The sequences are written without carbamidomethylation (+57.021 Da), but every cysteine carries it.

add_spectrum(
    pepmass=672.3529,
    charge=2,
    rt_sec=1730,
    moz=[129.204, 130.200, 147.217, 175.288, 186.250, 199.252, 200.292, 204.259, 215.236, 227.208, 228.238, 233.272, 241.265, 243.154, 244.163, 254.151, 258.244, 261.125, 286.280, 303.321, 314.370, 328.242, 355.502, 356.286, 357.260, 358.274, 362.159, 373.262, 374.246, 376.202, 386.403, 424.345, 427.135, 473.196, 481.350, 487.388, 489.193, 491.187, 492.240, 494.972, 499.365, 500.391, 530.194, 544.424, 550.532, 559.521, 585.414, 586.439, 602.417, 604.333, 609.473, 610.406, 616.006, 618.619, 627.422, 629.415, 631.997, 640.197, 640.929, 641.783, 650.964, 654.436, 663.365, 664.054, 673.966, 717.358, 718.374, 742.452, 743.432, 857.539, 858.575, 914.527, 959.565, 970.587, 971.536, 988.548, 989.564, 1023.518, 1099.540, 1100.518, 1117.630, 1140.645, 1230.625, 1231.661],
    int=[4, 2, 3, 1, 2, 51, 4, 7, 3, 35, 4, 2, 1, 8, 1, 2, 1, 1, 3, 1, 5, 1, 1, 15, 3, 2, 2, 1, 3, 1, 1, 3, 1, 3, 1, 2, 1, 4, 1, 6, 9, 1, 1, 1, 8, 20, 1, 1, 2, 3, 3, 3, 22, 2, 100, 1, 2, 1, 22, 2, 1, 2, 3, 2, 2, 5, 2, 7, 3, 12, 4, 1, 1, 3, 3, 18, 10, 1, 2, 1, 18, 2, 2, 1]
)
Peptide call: ILEMDDPRAVGK - 60%; alternatively anything else - 40%
Measured neutral mass: 1342.691 Da
Fragment matches: 374.246 -> y4; 1230.625 -> y11; 1099.540 -> y10-H2O; 1100.518 -> y10-NH3

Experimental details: The sample: run type: standard. The method of fragmentation was HCD. These are synthetic peptides, not a digest.